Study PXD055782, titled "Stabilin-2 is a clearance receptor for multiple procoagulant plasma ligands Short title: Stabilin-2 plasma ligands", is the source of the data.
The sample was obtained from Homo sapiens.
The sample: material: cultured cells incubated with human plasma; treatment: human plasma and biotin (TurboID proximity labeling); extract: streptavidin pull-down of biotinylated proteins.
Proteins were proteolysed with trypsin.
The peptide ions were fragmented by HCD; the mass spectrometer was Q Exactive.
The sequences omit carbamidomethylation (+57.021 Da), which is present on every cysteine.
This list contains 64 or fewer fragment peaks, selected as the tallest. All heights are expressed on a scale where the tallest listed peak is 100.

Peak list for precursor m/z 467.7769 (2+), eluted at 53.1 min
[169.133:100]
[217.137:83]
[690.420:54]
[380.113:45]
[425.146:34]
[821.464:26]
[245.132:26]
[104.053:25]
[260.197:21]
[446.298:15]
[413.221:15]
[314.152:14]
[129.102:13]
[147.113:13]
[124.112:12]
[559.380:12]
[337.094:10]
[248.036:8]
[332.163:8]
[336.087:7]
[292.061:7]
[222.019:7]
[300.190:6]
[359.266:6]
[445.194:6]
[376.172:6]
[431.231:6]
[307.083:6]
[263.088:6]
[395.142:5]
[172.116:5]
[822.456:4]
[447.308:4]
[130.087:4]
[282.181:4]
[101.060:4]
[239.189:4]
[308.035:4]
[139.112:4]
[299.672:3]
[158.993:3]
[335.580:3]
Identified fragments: {"immonium M": 104.053, "y1-H2O": 129.102, "y1-NH3": 130.087, "y1": 147.113, "a2": 217.137, "b2": 245.132, "y2": 260.197, "int(MM)": 263.088, "int(LSV-H2O)": 282.181, "int(LSV)": 300.190, "int(MLS-H2O)": 314.152, "int(MLS)": 332.163, "y3": 359.266, "b3": 376.172, "int(MLSV)": 431.231, "y4": 446.298, "y5": 559.380, "y6": 690.420, "y7": 821.464}
Matches:
- IMMLSVLK, 99%
PTMs: none | Precursor mass error: +0.1 ppm | Intensity explained: 54% | Residues whose order the peaks leave open: none